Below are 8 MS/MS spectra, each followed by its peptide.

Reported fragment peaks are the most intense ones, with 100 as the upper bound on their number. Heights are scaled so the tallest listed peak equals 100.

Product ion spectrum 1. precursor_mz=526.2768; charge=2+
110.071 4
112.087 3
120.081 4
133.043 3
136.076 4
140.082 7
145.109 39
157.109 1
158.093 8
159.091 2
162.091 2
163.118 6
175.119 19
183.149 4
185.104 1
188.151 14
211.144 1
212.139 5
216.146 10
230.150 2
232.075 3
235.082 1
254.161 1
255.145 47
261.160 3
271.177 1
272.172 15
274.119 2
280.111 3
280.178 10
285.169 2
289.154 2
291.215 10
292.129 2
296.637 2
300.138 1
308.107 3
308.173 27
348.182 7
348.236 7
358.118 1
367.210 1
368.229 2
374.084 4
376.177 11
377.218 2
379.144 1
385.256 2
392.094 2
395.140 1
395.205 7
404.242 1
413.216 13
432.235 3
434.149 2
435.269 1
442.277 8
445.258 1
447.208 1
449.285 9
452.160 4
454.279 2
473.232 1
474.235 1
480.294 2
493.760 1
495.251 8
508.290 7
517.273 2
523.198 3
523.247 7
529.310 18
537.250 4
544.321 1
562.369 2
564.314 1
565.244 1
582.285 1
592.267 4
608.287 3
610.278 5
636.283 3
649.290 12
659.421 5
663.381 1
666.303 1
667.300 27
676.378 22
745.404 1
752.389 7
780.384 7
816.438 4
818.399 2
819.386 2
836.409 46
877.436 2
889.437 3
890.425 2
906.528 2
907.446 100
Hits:
- [iTRAQ4plex]-AC[Carbamidomethyl]FSGLPR, 0.99
Formula: C43[13C]3H74N13[15N]O12S; Monoisotopic mass: 1050.5402 Da; Protein: Receptor accessory protein 6 (Reep6, D3YTR1); Location: 62-69; Measured neutral mass: 1050.539 Da
Ion assignments: {"175.119": "y1", "272.172": "y2", "385.256": "y3", "442.277": "y4", "529.310": "y5", "676.378": "y6", "836.409": "y7", "216.146": "b1", "376.177": "b2", "523.247": "b3", "610.278": "b4", "667.300": "b5", "780.384": "b6", "877.436": "b7", "157.109": "y1-H2O", "158.093": "y1-NH3", "254.161": "y2-H2O", "255.145": "y2-NH3", "368.229": "y3-NH3", "818.399": "y7-H2O", "819.386": "y7-NH3", "592.267": "b4-H2O", "649.290": "b5-H2O", "188.151": "a1", "348.182": "a2", "495.251": "a3", "582.285": "a4", "752.389": "a6", "517.273": "precursor-H2O^2", "183.149": "internal LP-CO", "211.144": "internal LP", "274.119": "internal FSG-H2O", "280.111": "internal C[Carbamidomethyl]F-CO", "292.129": "internal FSG", "308.107": "internal C[Carbamidomethyl]F", "395.140": "internal C[Carbamidomethyl]FS", "452.160": "internal C[Carbamidomethyl]FSG", "112.087": "immonium R-NH3", "120.081": "immonium F", "133.043": "immonium C(cam)", "145.109": "cleaved tag"}

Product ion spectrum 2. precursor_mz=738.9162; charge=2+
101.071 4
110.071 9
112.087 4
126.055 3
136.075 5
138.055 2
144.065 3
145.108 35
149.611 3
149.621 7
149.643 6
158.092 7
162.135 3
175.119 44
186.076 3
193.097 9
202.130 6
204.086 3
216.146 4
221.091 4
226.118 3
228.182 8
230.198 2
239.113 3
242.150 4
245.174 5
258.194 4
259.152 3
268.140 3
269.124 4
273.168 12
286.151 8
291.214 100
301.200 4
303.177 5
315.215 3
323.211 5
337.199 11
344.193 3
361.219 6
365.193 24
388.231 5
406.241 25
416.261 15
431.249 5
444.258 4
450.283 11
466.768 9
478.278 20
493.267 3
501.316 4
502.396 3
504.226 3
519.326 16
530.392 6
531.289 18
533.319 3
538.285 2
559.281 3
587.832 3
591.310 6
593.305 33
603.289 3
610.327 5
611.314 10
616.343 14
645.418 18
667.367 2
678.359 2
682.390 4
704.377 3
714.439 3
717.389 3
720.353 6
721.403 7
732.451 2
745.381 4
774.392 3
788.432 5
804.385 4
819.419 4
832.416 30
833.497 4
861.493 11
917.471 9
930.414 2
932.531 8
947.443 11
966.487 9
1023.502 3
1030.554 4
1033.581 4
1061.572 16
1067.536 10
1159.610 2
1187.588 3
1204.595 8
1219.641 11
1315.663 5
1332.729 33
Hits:
- [iTRAQ4plex]-LK[iTRAQ4plex]DSEAELQR, 0.99
Formula: C57[13C]6H109N17[15N]2O21; Monoisotopic mass: 1475.8187 Da; Protein: Septin-7 (Septin7, O55131); Location: 371-380; Measured neutral mass: 1475.818 Da
Ion assignments: {"175.119": "y1", "303.177": "y2", "416.261": "y3", "616.343": "y5", "745.381": "y6", "832.416": "y7", "947.443": "y8", "1219.641": "y9", "610.327": "y9^2", "258.194": "b1", "530.392": "b2", "645.418": "b3", "732.451": "b4", "861.493": "b5", "431.249": "b5^2", "932.531": "b6", "466.768": "b6^2", "1061.572": "b7", "531.289": "b7^2", "587.832": "b8^2", "158.092": "y1-NH3", "286.151": "y2-NH3", "930.414": "y8-NH3", "714.439": "b4-H2O", "230.198": "a1", "502.396": "a2", "833.497": "a5", "1033.581": "a7", "101.071": "immonium Q", "112.087": "immonium R-NH3", "145.108": "cleaved tag"}

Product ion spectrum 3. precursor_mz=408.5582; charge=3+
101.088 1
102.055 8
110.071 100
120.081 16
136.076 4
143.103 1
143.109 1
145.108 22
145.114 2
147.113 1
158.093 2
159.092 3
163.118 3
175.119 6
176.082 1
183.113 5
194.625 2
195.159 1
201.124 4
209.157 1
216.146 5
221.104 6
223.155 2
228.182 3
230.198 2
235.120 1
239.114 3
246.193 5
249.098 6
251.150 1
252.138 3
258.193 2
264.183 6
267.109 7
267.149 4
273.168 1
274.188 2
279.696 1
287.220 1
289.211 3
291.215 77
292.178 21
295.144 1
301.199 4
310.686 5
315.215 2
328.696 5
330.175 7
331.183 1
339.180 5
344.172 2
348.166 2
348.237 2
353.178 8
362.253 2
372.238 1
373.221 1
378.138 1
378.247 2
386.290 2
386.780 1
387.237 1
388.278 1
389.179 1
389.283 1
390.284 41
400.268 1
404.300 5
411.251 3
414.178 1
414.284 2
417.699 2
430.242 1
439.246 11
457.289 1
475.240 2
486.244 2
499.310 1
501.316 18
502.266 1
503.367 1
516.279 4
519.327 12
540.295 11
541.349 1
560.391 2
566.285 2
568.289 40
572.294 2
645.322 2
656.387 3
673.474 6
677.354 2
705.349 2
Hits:
- [iTRAQ4plex]-FFEHEVK[iTRAQ4plex], 0.99
Formula: C53[13C]6H86N12[15N]2O14; Monoisotopic mass: 1222.6590 Da; Protein: V-type proton ATPase subunit d 1 (Atp6v0d1, P51863); Location: 294-300; Measured neutral mass: 1222.653 Da
Ion assignments: {"291.215": "y1", "390.284": "y2", "519.327": "y3", "656.387": "y4", "328.696": "y4^2", "292.178": "b1", "439.246": "b2", "568.289": "b3", "705.349": "b4", "353.178": "b4^2", "417.699": "b5^2", "274.188": "y1-NH3", "501.316": "y3-H2O", "344.172": "b4-H2O^2", "264.183": "a1", "411.251": "a2", "540.295": "a3", "677.354": "a4", "239.114": "internal EH-CO", "249.098": "internal EH-H2O", "267.109": "internal EH", "414.178": "internal FEH", "102.055": "immonium E", "110.071": "immonium H", "120.081": "immonium F", "145.108": "cleaved tag"}

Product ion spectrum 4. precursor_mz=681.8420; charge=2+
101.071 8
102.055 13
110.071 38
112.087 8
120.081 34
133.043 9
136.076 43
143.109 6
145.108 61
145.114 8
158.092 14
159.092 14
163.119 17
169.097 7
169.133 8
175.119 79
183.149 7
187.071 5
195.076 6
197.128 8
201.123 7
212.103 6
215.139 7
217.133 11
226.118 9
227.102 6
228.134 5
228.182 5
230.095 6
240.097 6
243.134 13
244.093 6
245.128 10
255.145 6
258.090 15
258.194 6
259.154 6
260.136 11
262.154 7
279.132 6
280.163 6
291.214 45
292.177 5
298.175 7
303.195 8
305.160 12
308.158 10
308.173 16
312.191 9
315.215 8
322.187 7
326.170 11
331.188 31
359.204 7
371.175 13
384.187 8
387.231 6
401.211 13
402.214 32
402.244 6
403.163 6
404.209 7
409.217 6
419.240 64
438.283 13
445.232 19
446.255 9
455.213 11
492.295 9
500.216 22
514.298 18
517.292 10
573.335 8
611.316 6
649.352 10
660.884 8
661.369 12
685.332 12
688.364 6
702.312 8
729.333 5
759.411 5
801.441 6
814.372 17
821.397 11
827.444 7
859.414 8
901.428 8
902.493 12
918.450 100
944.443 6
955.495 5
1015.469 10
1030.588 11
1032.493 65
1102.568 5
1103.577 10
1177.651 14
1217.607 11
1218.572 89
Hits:
- [iTRAQ4plex]-WNPC[Carbamidomethyl]LEPFR, 0.99
Formula: C60[13C]3H91N16[15N]O15S; Monoisotopic mass: 1361.6672 Da; Protein: Biotinidase (Btd, Q8CIF4); Location: 117-125; Measured neutral mass: 1361.669 Da
Ion assignments: {"175.119": "y1", "322.187": "y2", "419.240": "y3", "661.369": "y5", "821.397": "y6", "918.450": "y7", "1032.493": "y8", "331.188": "b1", "445.232": "b2", "702.312": "b4", "944.443": "b6", "158.092": "y1-NH3", "305.160": "y2-NH3", "402.214": "y3-NH3", "901.428": "y7-NH3", "1015.469": "y8-NH3", "303.195": "a1", "371.175": "internal PC[Carbamidomethyl]L", "403.163": "internal C[Carbamidomethyl]LE", "500.216": "internal PC[Carbamidomethyl]LE", "102.055": "immonium E", "112.087": "immonium R-NH3", "120.081": "immonium F", "133.043": "immonium C(cam)", "159.092": "immonium W", "145.108": "cleaved tag"}

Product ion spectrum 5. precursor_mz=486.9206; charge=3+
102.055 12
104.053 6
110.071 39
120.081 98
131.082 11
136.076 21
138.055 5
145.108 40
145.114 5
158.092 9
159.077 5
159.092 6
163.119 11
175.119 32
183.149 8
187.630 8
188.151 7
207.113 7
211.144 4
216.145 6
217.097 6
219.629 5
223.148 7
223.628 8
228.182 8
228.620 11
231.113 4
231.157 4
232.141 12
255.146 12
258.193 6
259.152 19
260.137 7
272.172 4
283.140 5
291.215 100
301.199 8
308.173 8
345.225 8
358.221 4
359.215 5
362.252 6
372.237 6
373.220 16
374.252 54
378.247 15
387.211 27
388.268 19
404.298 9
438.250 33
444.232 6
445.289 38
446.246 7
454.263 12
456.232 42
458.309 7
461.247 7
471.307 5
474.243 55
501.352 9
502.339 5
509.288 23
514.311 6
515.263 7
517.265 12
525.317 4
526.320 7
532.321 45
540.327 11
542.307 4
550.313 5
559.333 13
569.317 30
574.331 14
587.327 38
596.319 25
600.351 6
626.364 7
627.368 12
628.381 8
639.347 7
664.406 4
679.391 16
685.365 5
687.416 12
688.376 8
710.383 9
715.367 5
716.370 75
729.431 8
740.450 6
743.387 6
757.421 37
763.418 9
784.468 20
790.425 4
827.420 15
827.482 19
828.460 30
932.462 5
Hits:
- [iTRAQ4plex]-NQSLEFSAM[Oxidation]K[iTRAQ4plex], 0.99
Formula: C57[13C]6H103N15[15N]2O20S; Monoisotopic mass: 1457.7428 Da; Measured neutral mass: 1457.740 Da
Ion assignments: {"291.215": "y1", "438.250": "y2", "219.629": "y2^2", "509.288": "y3", "255.146": "y3^2", "596.319": "y4", "743.387": "y5", "259.152": "b1", "387.211": "b2", "474.243": "b3", "587.327": "b4", "716.370": "b5", "374.252": "y2-CH4SO", "187.630": "y2-CH4SO^2", "445.289": "y3-CH4SO", "223.148": "y3-CH4SO^2", "532.321": "y4-CH4SO", "679.391": "y5-CH4SO", "456.232": "b3-H2O", "569.317": "b4-H2O", "932.462": "b7-H2O", "231.157": "a1", "359.215": "a2", "446.246": "a3", "559.333": "a4", "688.376": "a5", "102.055": "immonium E", "104.053": "immonium M", "120.081": "immonium F", "145.108": "cleaved tag"}

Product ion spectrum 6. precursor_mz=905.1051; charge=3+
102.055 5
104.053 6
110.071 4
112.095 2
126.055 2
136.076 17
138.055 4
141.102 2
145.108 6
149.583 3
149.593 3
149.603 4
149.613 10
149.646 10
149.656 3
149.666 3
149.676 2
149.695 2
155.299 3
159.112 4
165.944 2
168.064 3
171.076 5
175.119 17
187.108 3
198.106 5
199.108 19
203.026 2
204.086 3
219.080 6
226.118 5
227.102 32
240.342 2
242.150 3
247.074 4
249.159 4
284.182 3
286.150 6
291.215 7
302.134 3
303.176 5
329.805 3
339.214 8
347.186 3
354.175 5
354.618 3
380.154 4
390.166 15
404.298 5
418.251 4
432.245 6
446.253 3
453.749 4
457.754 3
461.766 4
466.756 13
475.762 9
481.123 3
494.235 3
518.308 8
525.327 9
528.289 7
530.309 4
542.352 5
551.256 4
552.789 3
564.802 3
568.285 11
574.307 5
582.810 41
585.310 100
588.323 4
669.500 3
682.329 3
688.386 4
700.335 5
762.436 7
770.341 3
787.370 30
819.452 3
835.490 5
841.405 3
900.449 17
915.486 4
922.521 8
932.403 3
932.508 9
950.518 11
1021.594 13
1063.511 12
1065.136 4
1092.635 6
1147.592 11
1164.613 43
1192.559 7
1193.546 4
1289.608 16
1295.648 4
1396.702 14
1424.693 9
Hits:
- [iTRAQ4plex]-RLQYGTSVDMEPEYISDGPQQR, 0.99
Formula: C113[13C]3H181N32[15N]O40S; Monoisotopic mass: 2712.2935 Da; Protein: Cytosolic 5'-nucleotidase 1B (Nt5c1b, Q91YE9); Location: 208-229; Measured neutral mass: 2712.293 Da
Ion assignments: {"175.119": "y1", "303.176": "y2", "528.289": "y4", "585.310": "y5", "700.335": "y6", "787.370": "y7", "900.449": "y8", "1063.511": "y9", "1192.559": "y10", "1289.608": "y11", "542.352": "b3", "762.436": "b5", "432.245": "b6^2", "950.518": "b7", "475.762": "b7^2", "1164.613": "b9", "582.810": "b9^2", "1295.648": "b10", "1424.693": "b11", "286.150": "y2-NH3", "568.285": "y5-NH3", "682.329": "y6-H2O", "770.341": "y7-NH3", "525.327": "b3-NH3", "688.386": "b4-NH3", "932.508": "b7-H2O", "466.756": "b7-H2O^2", "1147.592": "b9-NH3", "922.521": "a7", "1396.702": "a11", "159.112": "internal SV-CO", "187.108": "internal SV", "199.108": "internal EP-CO", "219.080": "internal DM-CO", "226.118": "internal PQ", "227.102": "internal EP", "242.150": "internal LQ", "247.074": "internal DM", "302.134": "internal SVD", "354.175": "internal PQQ", "390.166": "internal PEY", "102.055": "immonium E", "104.053": "immonium M", "136.076": "immonium Y", "145.108": "cleaved tag"}

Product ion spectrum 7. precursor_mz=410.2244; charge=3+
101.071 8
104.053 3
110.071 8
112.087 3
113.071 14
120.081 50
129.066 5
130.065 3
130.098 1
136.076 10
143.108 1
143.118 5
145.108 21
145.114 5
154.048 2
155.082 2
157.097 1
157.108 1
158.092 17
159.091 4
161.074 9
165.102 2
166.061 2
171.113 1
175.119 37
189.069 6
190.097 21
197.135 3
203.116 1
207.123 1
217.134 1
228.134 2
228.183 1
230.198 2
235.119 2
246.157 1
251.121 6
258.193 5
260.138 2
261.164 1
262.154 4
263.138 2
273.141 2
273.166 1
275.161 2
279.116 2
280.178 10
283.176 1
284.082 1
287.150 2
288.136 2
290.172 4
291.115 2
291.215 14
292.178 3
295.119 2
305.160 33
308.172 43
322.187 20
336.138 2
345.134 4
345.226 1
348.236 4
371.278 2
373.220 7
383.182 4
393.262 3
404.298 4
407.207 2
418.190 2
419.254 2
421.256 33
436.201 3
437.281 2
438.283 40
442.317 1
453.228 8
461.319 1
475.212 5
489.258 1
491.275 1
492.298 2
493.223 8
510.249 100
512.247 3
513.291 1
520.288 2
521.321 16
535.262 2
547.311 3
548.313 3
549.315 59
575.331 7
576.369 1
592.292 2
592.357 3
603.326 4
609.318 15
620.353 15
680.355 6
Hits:
- [iTRAQ4plex]-YLQAVGMFR, 0.99
Formula: C54[13C]3H89N14[15N]O13S; Monoisotopic mass: 1227.6556 Da; Protein: Cytoplasmic aconitate hydratase (Aco1, P28271); Location: 336-344; Measured neutral mass: 1227.651 Da
Ion assignments: {"175.119": "y1", "322.187": "y2", "453.228": "y3", "510.249": "y4", "609.318": "y5", "305.160": "y5^2", "680.355": "y6", "308.172": "b1", "421.256": "b2", "549.315": "b3", "620.353": "b4", "157.108": "y1-H2O", "158.092": "y1-NH3", "436.201": "y3-NH3", "493.223": "y4-NH3", "592.292": "y5-NH3", "603.326": "b4-NH3", "280.178": "a1", "393.262": "a2", "521.321": "a3", "592.357": "a4", "143.118": "internal AV-CO", "157.097": "internal VG", "161.074": "internal GM-CO", "171.113": "internal AV", "189.069": "internal GM", "228.134": "internal AVG", "251.121": "internal MF-CO", "279.116": "internal MF", "288.136": "internal VGM", "336.138": "internal GMF", "101.071": "immonium Q", "104.053": "immonium M", "112.087": "immonium R-NH3", "120.081": "immonium F", "136.076": "immonium Y", "145.108": "cleaved tag"}

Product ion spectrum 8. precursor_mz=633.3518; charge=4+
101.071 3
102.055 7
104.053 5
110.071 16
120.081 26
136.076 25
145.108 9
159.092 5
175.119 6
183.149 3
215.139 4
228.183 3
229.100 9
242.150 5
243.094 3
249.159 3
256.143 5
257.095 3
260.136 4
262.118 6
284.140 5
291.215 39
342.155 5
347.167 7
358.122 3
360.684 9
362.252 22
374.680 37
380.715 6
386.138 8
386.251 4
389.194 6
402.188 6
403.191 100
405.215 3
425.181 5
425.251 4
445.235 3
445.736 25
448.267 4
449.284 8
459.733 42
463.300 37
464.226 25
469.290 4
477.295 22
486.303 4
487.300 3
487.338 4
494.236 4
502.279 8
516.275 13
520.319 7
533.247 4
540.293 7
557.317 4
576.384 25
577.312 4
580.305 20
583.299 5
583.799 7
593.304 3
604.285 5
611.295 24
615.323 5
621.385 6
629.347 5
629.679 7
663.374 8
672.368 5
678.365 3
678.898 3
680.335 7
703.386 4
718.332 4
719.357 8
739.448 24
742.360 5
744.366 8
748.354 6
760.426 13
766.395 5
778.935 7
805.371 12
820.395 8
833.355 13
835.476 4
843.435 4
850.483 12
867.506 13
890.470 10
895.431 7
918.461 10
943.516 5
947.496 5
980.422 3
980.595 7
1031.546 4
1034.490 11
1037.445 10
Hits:
- [iTRAQ4plex]-HTLGQQEVEVDGLIAYIAGTK[iTRAQ4plex], 0.90
Formula: C107[13C]6H184N28[15N]2O35; Monoisotopic mass: 2529.3682 Da; Protein: N-acetylglucosamine-6-phosphate deacetylase (Amdhd2, Q8JZV7); Location: 306-326; Measured neutral mass: 2529.378 Da
Ion assignments: {"291.215": "y1", "449.284": "y3", "520.319": "y4", "867.506": "y7", "980.595": "y8", "583.799": "b9^2", "719.357": "b12^2", "850.483": "y7-NH3", "425.251": "y7-H2O^2", "663.374": "b5-H2O", "101.071": "immonium Q", "102.055": "immonium E", "110.071": "immonium H", "136.076": "immonium Y", "145.108": "cleaved tag"}

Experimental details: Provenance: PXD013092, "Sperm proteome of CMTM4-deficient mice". The origin of the sample is Mus musculus. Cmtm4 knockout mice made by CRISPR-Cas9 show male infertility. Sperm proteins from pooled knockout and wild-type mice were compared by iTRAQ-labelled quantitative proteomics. Proteins were subjected to digestion with trypsin. Spectra were acquired on Q Exactive.